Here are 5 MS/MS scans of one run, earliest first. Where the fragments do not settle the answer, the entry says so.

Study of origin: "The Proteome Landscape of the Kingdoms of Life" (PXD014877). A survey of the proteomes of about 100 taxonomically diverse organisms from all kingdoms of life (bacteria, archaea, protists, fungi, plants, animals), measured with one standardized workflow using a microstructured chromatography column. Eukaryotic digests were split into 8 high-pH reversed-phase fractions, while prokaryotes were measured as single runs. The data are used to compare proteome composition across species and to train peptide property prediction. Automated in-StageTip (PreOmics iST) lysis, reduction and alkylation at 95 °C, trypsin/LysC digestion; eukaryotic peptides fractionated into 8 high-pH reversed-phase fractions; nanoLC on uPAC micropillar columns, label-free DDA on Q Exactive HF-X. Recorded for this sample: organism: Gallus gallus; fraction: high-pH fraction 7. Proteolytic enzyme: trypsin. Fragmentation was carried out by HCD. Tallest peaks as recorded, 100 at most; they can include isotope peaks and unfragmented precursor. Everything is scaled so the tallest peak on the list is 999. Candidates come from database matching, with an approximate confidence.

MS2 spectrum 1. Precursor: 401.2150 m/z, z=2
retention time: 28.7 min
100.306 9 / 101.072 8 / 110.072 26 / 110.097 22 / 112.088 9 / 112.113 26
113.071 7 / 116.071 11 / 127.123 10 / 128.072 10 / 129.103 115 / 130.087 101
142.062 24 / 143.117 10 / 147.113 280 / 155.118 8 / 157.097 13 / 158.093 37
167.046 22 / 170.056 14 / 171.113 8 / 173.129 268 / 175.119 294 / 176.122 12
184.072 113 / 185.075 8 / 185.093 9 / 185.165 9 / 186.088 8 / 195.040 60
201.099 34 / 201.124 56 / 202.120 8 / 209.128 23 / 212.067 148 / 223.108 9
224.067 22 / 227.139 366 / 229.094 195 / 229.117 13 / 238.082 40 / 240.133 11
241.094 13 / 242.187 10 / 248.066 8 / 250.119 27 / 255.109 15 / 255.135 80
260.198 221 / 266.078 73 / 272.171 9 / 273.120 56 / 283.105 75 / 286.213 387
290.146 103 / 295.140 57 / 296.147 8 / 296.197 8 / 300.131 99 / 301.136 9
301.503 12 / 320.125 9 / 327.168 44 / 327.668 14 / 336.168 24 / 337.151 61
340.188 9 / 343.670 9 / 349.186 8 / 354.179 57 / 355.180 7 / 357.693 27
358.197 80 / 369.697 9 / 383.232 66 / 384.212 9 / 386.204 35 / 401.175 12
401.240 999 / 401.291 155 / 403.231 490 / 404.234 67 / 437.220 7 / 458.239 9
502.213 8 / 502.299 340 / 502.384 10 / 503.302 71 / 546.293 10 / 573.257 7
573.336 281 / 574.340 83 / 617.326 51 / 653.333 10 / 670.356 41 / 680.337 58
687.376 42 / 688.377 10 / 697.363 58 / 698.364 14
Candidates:
- NNAVIDR: 0.95
Mass error: +1.7 ppm; Intensity explained: 37%; Order not fixed by the main ion series: none
Identified fragments: 403.231 [y3], 502.299 [y4], 175.119 [y1], 573.336 [y5], 229.094 [b2], 212.067 [b2-NH3], 290.146 [y2], 300.131 [b3], 574.340 [y5 iso1], 283.105 [b3-NH3], 503.302 [y4 iso1], 404.234 [y3 iso1], 273.120 [y2-NH3], 201.124 [int ID-CO], 687.376 [y6], 670.356 [y6-NH3], 158.093 [y1-NH3], 386.204 [y3-NH3], 201.099 [a2], 229.117 [int ID], 176.122 [y1 iso1], 143.117 [int AV-CO], 688.377 [y6 iso1], 301.136 [b3 iso1], 112.088 [imm. R-NH3], 186.088 [int NA], 171.113 [int AV]

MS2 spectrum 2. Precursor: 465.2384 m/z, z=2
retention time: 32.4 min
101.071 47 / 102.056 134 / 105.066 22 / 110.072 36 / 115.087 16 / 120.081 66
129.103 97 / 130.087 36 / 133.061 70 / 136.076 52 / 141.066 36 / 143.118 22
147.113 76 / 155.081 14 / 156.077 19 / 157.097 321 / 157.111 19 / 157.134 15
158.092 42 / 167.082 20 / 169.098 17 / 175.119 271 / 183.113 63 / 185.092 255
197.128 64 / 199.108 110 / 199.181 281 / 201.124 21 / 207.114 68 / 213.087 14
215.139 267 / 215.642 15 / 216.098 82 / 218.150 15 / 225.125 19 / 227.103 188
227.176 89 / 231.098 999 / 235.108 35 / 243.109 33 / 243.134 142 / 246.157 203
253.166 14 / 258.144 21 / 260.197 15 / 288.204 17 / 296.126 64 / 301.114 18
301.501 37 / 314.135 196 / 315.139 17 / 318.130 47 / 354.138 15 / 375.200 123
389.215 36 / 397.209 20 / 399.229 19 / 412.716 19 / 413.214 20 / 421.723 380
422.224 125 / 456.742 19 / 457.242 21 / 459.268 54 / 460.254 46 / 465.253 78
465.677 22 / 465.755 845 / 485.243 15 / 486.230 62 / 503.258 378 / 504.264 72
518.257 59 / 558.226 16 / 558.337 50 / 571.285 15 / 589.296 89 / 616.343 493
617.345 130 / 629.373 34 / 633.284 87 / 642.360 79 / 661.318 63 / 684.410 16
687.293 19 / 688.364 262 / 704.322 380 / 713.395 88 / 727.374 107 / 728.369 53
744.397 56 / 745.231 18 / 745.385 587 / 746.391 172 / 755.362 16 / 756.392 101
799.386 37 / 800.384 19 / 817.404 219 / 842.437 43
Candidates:
- SPEIQEAR: 0.98
Mass error: +0.9 ppm; Intensity explained: 48%; Protein match: Activating signal cointegrator 1 complex subunit 3 (DHX37, A0A8V0Z9G4); Protein's organism: Gallus gallus; Order not fixed by the main ion series: none
Identified fragments: 745.385 [y6], 616.343 [y5], 421.723 [y7^2], 503.258 [y4], 157.097 [a2], 175.119 [y1], 215.139 [int EI-CO], 185.092 [b2], 246.157 [y2], 314.135 [b3], 227.103 [int PE], 746.391 [y6 iso1], 243.134 [int EI], 102.056 [imm. E], 617.345 [y5 iso1], 422.224 [y7^2 iso1], 375.200 [y3], 199.108 [int PE-CO], 727.374 [y6-H2O], 504.264 [y4 iso1], 296.126 [b3-H2O], 486.230 [y4-NH3], 101.071 [imm. Q], 842.437 [y7], 158.092 [y1-NH3], 167.082 [b2-H2O], 413.214 [y7-NH3^2], 412.716 [y7-H2O^2], 225.125 [int EI-H2O], 315.139 [b3 iso1], 755.362 [b7], 485.243 [y4-H2O]

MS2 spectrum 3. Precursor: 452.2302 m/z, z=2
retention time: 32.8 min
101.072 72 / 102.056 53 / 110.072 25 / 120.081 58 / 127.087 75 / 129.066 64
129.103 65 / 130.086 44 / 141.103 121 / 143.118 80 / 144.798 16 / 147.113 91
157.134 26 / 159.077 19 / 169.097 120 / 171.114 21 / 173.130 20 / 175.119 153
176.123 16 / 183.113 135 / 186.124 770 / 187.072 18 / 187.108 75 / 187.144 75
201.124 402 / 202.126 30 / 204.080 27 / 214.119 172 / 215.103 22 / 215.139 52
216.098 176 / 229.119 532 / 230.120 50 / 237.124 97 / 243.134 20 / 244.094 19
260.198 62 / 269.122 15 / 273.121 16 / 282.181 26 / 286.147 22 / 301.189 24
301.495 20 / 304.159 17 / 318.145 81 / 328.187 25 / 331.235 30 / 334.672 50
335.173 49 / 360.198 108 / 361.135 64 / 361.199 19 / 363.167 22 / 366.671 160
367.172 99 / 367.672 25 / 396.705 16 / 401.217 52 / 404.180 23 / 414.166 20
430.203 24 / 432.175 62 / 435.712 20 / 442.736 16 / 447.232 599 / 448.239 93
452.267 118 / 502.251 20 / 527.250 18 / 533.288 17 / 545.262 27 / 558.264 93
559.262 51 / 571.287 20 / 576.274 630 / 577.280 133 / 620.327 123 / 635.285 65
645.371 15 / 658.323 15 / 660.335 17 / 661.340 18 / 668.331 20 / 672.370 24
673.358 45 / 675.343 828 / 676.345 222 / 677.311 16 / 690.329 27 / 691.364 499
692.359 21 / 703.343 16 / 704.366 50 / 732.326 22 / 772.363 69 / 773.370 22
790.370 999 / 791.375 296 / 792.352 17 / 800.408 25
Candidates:
- IDVESGQR: 0.95
Mass error: +0.1 ppm; Intensity explained: 55%; Protein match: Microtubule actin crosslinking factor 1 (MACF1, A0A8V0Z4R2); Protein's organism: Gallus gallus; Order not fixed by the main ion series: G6-Q7
Identified fragments: 790.370 [y7], 675.343 [y6], 576.274 [y5], 447.232 [y4], 229.119 [b2], 201.124 [a2], 791.375 [y7 iso1], 676.345 [y6 iso1], 175.119 [y1], 577.280 [y5 iso1], 360.198 [y3], 448.239 [y4 iso1], 558.264 [y5-H2O], 187.108 [int DV-CO], 101.072 [imm. Q], 772.363 [y7-H2O], 102.056 [imm. E], 559.262 [y5-H2O iso1], 230.120 [b2 iso1], 202.126 [a2 iso1], 328.187 [b3], 430.203 [y4-NH3], 215.103 [int DV], 773.370 [y7-H2O iso1], 361.199 [y3 iso1], 176.123 [y1 iso1], 273.121 [int SGQ]

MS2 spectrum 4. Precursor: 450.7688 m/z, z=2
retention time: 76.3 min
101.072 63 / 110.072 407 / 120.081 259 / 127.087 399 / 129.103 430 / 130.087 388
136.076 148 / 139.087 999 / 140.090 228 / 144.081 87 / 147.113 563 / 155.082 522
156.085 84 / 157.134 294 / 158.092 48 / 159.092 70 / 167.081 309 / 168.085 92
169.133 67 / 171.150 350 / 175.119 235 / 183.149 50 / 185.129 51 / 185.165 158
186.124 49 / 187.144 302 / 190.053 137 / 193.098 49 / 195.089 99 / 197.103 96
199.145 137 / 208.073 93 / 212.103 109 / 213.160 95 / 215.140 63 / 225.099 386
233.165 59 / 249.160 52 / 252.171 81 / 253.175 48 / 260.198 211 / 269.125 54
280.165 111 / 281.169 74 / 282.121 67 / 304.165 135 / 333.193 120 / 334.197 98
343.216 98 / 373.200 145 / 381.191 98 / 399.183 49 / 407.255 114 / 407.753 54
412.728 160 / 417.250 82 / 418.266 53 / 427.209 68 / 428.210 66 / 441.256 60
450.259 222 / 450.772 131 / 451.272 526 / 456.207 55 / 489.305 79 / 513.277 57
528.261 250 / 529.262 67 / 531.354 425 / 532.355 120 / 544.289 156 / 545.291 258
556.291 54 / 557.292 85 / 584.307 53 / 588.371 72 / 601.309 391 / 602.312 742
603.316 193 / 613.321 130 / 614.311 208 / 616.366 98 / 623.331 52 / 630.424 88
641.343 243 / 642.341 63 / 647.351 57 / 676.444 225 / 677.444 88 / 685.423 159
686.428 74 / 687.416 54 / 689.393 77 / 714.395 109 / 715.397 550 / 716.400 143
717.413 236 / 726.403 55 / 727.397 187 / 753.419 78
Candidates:
- SHGVFIIK: 0.90
Mass error: +0.2 ppm; Intensity explained: 26%; Order not fixed by the main ion series: none
Identified fragments: 147.113 [y1], 129.103 [y1-H2O], 110.072 [imm. H], 130.087 [y1-NH3], 225.099 [b2], 120.081 [imm. F], 528.261 [b5], 641.343 [b6], 676.444 [y6], 260.198 [y2], 304.165 [int GVF], 450.772 [prec^2], 407.255 [y7^2], 381.191 [b4], 197.103 [a2], 677.444 [y6 iso1], 417.250 [int GVFI], 529.262 [b5 iso1], 282.121 [b3], 642.341 [b6 iso1], 407.753 [y7^2 iso1], 623.331 [b6-H2O]

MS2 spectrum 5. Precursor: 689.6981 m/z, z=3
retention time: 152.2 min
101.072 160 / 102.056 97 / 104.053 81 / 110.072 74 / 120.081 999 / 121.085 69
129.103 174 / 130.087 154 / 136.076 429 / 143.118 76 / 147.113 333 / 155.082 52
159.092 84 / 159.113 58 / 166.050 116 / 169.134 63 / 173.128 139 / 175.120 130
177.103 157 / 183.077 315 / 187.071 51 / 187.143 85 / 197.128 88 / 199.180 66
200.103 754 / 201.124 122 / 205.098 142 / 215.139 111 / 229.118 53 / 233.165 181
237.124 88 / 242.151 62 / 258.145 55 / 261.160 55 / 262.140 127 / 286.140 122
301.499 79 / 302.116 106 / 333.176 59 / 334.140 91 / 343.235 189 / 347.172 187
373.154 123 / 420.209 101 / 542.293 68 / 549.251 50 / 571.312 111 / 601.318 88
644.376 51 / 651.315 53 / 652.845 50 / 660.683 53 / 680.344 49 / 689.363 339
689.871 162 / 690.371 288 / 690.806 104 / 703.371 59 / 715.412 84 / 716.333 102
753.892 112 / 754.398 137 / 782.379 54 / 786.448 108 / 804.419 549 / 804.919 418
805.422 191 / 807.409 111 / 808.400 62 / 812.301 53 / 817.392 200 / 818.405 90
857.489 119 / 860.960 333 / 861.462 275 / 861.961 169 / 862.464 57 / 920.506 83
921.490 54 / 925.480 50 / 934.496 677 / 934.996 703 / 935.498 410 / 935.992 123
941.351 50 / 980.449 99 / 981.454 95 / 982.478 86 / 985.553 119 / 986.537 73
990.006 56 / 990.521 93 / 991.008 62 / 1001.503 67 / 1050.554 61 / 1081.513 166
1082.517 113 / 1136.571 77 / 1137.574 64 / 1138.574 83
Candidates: unknown